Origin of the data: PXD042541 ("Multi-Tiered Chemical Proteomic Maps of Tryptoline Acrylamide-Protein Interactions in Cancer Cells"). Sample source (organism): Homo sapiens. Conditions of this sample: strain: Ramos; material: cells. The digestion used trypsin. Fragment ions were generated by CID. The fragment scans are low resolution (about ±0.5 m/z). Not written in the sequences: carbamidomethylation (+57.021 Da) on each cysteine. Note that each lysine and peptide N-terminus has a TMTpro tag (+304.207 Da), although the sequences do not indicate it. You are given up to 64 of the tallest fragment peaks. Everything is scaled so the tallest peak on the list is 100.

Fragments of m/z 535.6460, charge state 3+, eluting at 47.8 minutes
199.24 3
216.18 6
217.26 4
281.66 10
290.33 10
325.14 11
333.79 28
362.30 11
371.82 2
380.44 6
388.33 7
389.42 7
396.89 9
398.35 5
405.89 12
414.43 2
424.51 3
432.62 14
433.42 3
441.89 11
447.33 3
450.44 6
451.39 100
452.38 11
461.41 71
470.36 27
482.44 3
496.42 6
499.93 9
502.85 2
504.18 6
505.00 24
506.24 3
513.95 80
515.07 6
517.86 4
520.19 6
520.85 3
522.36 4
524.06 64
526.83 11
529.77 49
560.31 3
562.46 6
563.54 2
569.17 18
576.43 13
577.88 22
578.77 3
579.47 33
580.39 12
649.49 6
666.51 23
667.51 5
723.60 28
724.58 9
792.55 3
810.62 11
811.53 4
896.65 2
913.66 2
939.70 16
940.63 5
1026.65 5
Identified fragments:
  451.39 y1
  579.47 y2
  290.33 y2 2+
  666.51 y3
  333.79 y3 2+
  398.35 y4 2+
  441.89 y5 2+
  576.43 b3
  723.60 b4
  362.30 b4 2+
  810.62 b5
  405.89 b5 2+
  939.70 b6
  470.36 b6 2+
  1026.65 b7
  513.95 b7 2+
  577.88 b8 2+
  562.46 y2-NH3
  649.49 y3-NH3
  792.55 b5-H2O
  396.89 b5-H2O 2+
  461.41 b6-H2O 2+
  505.00 b7-H2O 2+
  569.17 b8-H2O 2+
  529.77 p-H2O 3+
  452.38 y1 13C
  563.54 y2-NH3 13C
  580.39 y2 13C
  667.51 y3 13C
  724.58 b4 13C
  811.53 b5 13C
  940.63 b6 13C
Proposed peptides:
#1 SALFSESQK, 0.99
PTMs: only the fixed ones
Error: +5.9 ppm
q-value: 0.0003
Organism: Homo sapiens
Order taken from the database: S1-L3